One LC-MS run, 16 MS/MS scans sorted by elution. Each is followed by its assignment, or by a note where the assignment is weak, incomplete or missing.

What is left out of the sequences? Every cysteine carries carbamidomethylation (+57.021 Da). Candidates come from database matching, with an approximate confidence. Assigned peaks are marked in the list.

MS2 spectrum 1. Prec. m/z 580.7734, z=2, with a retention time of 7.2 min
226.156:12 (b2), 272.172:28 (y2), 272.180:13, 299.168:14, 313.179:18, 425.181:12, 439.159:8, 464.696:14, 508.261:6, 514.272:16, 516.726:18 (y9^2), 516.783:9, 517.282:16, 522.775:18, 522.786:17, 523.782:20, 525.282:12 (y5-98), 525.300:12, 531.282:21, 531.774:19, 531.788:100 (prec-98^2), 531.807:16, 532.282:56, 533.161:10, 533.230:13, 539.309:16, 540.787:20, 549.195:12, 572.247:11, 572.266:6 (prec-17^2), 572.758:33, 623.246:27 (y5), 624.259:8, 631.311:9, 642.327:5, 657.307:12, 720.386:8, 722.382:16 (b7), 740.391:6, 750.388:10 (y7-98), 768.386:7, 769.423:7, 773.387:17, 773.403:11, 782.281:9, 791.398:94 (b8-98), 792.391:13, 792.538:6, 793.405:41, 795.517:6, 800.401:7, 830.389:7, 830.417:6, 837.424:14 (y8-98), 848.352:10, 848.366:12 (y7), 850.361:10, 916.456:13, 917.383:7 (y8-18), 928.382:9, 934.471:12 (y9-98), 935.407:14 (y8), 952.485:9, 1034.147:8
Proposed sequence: KPSPQPSS[Phospho]PR
Match probability: 0.98
Modifications: phosphorylation on S8
Formula: C46H78N15O18P
Theoretical neutral mass: 1159.5387 Da
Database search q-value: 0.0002
Taxon: Homo sapiens
Residues whose order the peaks leave open: P4-Q5, P6-S7, P9-R10

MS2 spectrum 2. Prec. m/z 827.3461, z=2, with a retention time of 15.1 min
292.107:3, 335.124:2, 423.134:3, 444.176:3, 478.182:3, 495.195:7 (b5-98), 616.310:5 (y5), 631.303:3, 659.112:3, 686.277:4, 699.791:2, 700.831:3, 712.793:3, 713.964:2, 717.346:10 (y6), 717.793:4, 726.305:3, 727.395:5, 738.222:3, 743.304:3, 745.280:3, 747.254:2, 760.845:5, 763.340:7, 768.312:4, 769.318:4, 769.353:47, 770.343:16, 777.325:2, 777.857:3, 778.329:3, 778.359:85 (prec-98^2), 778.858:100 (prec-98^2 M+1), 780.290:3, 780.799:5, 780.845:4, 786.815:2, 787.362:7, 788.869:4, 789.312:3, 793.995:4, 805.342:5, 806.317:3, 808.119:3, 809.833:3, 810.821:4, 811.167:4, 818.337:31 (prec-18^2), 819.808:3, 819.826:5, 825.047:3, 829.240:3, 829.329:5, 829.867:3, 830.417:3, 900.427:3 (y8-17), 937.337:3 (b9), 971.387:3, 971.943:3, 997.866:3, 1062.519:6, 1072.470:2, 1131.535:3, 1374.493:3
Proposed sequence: HSNSS[Phospho]SGSLTNTPER
Match probability: 0.15
Competing matches: HSNS[Phospho]SSGSLTNTPER [0.10]; HSNSSS[Phospho]GSLTNTPER [0.10]; HS[Phospho]NSSSGSLTNTPER [0.10]
The fragments leave the site open.

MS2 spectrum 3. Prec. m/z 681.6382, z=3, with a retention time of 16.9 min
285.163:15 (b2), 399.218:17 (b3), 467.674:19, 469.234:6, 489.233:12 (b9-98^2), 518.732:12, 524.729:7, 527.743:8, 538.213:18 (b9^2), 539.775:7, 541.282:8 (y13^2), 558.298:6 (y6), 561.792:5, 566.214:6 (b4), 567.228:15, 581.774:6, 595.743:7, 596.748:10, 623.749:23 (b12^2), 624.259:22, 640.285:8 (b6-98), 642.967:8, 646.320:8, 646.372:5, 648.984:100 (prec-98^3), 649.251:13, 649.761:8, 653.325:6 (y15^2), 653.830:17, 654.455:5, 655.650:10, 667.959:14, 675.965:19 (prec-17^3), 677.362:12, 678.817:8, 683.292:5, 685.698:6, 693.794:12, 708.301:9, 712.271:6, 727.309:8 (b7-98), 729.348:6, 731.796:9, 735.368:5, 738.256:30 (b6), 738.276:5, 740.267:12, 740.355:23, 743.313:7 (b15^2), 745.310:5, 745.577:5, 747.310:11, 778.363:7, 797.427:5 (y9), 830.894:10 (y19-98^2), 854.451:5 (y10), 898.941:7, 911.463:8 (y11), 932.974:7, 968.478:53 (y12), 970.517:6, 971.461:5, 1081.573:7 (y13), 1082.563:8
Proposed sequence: RQNS[Phospho]GDSHLGGGPAATAGGPR
Match probability: 0.95
Modifications: phosphorylation on S4
Formula: C78H128N31O32P
Theoretical neutral mass: 2041.9079 Da
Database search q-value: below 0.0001
Taxon: Homo sapiens
Residues whose order the peaks leave open: R1-Q2, G5-D6, S7-H8, P13-A15, T16-R21

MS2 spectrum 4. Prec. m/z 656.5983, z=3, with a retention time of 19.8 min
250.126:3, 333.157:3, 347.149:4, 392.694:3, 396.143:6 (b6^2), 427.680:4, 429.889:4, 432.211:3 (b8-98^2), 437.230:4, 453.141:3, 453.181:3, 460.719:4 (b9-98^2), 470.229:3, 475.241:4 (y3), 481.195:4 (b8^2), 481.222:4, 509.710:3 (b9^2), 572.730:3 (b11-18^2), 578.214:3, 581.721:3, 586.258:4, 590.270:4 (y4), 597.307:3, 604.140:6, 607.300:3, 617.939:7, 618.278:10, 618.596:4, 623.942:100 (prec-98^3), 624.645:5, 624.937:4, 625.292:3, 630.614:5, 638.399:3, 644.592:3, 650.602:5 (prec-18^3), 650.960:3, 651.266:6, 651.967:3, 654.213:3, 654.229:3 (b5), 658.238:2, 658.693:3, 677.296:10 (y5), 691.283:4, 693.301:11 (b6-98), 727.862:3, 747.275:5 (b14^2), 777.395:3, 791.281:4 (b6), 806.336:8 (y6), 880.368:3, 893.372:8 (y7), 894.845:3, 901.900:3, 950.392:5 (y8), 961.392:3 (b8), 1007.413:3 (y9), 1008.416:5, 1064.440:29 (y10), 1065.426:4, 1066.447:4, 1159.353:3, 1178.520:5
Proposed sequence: SNS[Phospho]REHLGGGSESDNWR
Match probability: 0.50
Competing matches: S[Phospho]NSREHLGGGSESDNWR [0.50]
The fragments leave the site open.
Taxon: Homo sapiens

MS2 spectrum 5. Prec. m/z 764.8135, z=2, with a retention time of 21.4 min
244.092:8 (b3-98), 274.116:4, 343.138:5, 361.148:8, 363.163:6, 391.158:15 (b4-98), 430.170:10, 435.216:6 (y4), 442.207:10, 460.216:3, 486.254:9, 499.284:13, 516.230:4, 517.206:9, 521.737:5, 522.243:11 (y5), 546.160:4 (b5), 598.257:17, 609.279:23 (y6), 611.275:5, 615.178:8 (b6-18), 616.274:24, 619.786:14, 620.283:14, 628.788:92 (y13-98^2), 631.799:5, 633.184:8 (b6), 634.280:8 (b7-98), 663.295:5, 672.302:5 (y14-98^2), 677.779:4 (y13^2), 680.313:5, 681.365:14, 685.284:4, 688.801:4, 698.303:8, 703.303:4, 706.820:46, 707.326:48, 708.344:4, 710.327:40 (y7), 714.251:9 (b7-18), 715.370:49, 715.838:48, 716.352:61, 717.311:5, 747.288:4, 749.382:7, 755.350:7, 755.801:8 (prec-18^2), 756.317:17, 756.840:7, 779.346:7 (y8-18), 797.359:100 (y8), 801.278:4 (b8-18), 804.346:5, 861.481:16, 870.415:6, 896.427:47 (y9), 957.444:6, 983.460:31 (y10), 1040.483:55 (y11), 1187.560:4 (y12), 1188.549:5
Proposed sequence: SSS[Phospho]FGSVSTSSNSSK
Match probability: 0.95
Modifications: phosphorylation on S3
Formula: C57H94N17O30P
Theoretical neutral mass: 1527.6090 Da
Taxon: Homo sapiens
Residues whose order the peaks leave open: N12-K15

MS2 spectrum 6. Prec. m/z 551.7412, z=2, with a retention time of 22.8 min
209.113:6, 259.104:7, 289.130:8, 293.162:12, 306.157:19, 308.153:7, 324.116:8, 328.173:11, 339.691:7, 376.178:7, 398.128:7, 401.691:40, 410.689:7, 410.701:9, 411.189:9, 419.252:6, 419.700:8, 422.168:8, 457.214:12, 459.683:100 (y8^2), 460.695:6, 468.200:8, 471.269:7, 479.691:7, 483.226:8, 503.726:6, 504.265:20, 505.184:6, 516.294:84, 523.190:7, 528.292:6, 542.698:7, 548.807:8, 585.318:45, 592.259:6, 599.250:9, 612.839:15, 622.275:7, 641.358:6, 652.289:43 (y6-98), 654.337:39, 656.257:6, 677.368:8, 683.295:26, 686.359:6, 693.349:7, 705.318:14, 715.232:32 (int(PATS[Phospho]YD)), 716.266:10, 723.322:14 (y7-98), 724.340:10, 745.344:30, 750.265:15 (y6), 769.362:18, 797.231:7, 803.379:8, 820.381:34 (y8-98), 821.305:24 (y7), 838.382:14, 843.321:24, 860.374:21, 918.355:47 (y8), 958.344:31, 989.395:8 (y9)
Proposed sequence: LAPATS[Phospho]YDGK
Match probability: 0.75
Competing matches: LAPAT[Phospho]SYDGK [0.25]
The fragments leave the site open.
Taxon: Homo sapiens

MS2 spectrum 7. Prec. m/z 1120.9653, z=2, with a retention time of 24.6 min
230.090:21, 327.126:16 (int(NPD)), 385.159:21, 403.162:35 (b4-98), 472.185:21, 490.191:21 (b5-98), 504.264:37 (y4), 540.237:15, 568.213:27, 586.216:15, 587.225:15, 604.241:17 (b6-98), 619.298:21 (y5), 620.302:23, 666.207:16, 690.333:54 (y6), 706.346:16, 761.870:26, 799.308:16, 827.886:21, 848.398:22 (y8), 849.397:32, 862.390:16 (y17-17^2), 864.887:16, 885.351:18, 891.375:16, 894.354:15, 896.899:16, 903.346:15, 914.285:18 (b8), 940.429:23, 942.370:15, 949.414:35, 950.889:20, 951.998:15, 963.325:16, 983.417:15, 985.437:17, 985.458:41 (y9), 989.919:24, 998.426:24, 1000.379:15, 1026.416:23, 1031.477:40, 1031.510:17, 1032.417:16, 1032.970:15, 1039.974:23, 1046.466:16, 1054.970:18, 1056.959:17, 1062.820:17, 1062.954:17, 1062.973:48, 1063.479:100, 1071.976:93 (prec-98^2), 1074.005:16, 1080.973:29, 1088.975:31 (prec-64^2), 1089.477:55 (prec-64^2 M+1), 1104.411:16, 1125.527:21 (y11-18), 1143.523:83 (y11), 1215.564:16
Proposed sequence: VM[Oxidation]SS[Phospho]SNPDLAGTHSAADEEVK
Match probability: 0.50
Competing matches: VM[Oxidation]SSS[Phospho]NPDLAGTHSAADEEVK [0.30]; VM[Oxidation]S[Phospho]SSNPDLAGTHSAADEEVK [0.20]
The fragments leave the site open.
Taxon: Homo sapiens

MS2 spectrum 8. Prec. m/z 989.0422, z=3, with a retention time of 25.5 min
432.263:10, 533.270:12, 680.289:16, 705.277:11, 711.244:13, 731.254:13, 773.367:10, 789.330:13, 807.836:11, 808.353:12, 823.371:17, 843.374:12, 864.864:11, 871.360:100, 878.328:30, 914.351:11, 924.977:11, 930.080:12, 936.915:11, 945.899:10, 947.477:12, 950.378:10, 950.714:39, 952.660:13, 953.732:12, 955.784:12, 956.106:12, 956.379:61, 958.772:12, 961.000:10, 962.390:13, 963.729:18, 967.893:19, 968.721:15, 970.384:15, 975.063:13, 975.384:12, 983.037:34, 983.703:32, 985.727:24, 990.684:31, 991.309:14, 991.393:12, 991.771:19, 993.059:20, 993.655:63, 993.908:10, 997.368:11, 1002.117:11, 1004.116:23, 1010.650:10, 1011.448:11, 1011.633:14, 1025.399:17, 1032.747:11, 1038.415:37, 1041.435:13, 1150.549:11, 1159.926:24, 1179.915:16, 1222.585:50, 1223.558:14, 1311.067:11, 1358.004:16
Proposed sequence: unassigned

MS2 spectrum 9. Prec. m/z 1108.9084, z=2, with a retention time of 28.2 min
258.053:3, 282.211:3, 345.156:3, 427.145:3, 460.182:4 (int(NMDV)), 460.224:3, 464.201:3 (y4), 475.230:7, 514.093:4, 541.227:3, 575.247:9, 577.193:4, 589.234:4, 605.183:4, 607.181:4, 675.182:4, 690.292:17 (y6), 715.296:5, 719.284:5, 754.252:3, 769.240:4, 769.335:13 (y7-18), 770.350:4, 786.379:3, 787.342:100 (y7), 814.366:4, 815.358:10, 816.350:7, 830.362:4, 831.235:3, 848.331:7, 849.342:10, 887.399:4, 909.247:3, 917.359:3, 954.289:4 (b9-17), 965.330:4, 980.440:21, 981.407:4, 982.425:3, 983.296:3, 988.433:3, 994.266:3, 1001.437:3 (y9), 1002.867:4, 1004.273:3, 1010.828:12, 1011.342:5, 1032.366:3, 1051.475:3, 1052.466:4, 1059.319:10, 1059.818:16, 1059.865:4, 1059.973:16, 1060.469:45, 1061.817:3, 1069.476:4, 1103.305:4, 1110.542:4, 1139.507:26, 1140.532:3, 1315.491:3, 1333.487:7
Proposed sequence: GSSEQAES[Phospho]DNMDVPPEDDSK
Match probability: 0.35
Competing matches: GSS[Phospho]EQAESDNMDVPPEDDSK [0.20]
The fragments leave the site open.

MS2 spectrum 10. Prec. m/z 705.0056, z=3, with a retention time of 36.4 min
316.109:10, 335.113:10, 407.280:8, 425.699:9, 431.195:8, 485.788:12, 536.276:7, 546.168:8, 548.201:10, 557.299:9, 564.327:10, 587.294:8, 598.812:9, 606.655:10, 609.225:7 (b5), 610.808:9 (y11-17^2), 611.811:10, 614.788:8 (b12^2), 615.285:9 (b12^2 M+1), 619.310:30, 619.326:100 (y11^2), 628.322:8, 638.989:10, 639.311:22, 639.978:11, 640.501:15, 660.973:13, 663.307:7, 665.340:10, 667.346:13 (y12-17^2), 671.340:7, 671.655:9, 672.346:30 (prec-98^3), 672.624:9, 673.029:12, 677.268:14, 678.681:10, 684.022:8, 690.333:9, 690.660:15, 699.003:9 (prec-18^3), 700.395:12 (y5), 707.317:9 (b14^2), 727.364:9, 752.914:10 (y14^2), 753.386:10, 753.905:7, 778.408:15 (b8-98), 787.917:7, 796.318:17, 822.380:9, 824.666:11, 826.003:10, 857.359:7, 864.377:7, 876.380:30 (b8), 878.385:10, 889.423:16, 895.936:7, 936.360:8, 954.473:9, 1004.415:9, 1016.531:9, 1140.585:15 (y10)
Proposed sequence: TPKDS[Phospho]PGIPPSANAHQLFR
Match probability: 0.45
Competing matches: T[Phospho]PKDSPGIPPSANAHQLFR [0.40]
The fragments leave the site open.
Taxon: Homo sapiens

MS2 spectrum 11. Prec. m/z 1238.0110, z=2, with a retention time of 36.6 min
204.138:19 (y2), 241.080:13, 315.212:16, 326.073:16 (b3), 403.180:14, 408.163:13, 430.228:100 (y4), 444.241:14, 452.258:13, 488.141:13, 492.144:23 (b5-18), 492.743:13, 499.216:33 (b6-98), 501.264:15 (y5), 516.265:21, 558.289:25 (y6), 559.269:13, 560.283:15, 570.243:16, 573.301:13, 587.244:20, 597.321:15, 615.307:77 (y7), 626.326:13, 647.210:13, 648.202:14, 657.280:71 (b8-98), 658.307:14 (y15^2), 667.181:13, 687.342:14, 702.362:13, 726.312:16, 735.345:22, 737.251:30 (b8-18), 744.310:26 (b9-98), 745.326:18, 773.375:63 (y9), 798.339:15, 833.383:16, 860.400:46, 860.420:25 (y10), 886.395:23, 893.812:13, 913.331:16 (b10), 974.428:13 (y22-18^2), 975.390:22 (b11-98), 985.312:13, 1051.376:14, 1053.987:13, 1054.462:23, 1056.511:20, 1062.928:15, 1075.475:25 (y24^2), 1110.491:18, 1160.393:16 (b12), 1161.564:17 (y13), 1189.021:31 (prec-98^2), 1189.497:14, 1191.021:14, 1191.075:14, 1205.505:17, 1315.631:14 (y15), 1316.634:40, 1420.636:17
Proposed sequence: TGS[Phospho]PSSSASACSPGGMLSSAGGAPEGK
Match probability: 0.60
Competing matches: T[Phospho]GSPSSSASACSPGGMLSSAGGAPEGK [0.30]
The fragments leave the site open.
Taxon: Homo sapiens

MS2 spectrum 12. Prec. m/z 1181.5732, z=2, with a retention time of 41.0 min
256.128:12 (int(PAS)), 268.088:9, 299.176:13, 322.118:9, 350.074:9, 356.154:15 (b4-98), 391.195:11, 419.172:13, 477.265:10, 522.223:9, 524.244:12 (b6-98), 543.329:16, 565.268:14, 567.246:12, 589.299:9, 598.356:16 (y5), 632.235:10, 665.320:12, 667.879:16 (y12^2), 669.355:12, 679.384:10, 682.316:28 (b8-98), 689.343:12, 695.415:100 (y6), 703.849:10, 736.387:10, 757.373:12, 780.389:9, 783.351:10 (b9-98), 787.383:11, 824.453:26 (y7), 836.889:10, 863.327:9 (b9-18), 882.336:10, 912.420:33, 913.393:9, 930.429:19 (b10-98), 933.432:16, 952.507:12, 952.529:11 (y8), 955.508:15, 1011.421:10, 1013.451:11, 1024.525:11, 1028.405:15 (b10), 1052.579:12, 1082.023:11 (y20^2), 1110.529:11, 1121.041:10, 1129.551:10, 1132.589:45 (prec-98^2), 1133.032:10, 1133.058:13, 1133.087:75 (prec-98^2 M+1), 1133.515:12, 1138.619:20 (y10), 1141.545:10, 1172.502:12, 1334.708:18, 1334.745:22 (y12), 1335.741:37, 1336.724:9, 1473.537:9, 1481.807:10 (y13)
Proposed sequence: AQSS[Phospho]PASATFPVSVQEPPTKPR
Match probability: 0.55
Competing matches: AQSSPAS[Phospho]ATFPVSVQEPPTKPR [0.15]; AQS[Phospho]SPASATFPVSVQEPPTKPR [0.15]; AQSSPASAT[Phospho]FPVSVQEPPTKPR [0.10]
The fragments leave the site open.
Taxon: Homo sapiens

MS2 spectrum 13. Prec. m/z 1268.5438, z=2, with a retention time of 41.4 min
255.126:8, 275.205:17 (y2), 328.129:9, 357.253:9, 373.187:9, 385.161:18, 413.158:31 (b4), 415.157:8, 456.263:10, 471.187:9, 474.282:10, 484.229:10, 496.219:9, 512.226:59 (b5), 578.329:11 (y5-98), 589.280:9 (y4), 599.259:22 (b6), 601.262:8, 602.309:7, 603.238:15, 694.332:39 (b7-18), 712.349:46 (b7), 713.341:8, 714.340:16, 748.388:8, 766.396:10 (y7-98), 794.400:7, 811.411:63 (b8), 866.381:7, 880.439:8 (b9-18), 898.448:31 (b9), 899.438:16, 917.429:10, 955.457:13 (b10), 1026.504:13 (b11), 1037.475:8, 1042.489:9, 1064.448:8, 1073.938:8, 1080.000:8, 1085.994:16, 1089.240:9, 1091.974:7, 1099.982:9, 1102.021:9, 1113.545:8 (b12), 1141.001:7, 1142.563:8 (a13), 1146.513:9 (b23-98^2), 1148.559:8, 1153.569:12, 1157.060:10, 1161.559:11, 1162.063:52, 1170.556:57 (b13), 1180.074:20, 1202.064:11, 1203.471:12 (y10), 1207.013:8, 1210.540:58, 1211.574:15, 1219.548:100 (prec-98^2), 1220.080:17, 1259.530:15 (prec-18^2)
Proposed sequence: HGSMVSLVSGASGYS[Phospho]ATSTSS[Phospho]FKK
Match probability: 0.35
Competing matches: HGSMVSLVSGASGYS[Phospho]ATSTS[Phospho]SFKK [0.20]; HGSMVSLVSGASGYSAT[Phospho]STSS[Phospho]FKK [0.10]; HGSMVSLVSGASGYSATS[Phospho]TSS[Phospho]FKK [0.05]
The fragments leave the site open.

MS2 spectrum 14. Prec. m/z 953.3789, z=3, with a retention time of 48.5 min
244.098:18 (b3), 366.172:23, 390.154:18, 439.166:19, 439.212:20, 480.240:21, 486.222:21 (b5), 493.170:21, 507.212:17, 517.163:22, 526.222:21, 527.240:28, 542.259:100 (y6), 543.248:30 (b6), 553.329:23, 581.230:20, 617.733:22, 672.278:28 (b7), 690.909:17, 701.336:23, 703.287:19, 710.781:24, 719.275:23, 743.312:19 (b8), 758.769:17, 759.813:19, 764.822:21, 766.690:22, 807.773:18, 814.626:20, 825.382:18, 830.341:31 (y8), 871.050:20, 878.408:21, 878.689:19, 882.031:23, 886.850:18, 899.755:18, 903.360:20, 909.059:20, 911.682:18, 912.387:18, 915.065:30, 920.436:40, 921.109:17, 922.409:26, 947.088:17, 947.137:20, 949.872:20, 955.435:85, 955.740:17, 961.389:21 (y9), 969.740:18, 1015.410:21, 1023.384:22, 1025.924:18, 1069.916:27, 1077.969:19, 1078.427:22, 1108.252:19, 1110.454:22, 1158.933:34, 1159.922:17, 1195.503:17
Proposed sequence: DGAELGEAGGST[Phospho]PNTVTMEMQCPPGNAS
Match probability: 0.50
Competing matches: DGAELGEAGGS[Phospho]TPNTVTMEMQCPPGNAS [0.15]; DGAELGEAGGSTPNTVT[Phospho]MEMQCPPGNAS [0.10]; DGAELGEAGGSTPNT[Phospho]VTMEMQCPPGNAS [0.10]
The fragments leave the site open.
Taxon: Homo sapiens

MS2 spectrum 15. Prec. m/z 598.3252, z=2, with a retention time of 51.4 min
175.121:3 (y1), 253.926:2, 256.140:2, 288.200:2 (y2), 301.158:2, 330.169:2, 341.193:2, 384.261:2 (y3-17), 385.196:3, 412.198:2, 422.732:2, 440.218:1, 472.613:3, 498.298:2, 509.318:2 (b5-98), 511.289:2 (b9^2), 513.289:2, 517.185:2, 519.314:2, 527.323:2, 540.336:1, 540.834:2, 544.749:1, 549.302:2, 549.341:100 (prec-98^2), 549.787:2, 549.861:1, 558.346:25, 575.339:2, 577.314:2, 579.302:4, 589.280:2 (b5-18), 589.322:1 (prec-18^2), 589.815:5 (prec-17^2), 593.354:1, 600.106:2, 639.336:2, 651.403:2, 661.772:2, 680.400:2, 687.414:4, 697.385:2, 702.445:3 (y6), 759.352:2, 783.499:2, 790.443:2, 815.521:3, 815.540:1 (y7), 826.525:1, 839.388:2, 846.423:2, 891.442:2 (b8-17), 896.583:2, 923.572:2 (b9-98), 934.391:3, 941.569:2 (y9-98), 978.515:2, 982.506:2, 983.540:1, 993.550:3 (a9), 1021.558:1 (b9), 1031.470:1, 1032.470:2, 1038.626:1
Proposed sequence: RGS[Phospho]LITSLLR
Match probability: 0.80
Competing matches: RGSLITS[Phospho]LLR [0.10]; RGSLIT[Phospho]SLLR [0.05]
The fragments leave the site open.
Taxon: Homo sapiens

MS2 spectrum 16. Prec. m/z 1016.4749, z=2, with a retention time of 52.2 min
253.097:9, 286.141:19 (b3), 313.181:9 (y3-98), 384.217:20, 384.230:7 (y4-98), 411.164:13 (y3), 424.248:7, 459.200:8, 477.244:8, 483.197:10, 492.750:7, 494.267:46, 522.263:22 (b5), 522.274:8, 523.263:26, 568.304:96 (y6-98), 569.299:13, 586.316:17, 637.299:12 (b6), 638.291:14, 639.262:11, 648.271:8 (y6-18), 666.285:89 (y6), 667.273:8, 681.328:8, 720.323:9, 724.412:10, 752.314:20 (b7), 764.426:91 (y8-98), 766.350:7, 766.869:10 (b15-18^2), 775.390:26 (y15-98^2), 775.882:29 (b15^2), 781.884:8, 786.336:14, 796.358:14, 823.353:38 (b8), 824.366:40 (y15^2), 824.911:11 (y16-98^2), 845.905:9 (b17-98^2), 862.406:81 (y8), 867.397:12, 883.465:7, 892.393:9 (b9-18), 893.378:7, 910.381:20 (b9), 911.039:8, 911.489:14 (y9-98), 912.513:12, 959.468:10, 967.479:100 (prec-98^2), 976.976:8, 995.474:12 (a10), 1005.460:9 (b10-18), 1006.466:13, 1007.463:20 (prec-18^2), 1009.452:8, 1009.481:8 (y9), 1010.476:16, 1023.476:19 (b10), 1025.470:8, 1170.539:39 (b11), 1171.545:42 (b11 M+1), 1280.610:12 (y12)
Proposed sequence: GDLVHDDASIFPVPSAS[Phospho]PK
Match probability: 0.98
Modifications: phosphorylation on S17
Formula: C87H135N22O32P
Theoretical neutral mass: 2030.9350 Da
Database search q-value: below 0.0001
Taxon: Homo sapiens
Residues whose order the peaks leave open: G1-L3, P12-V13, P14-S15, S17-K19

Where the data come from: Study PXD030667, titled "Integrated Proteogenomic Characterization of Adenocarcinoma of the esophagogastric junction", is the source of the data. Organism: Homo sapiens. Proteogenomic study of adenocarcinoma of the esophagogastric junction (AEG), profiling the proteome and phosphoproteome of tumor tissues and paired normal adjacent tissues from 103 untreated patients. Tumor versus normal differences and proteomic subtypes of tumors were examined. Proteolytic enzyme: trypsin. Tandem mass spectra were obtained on autoflex.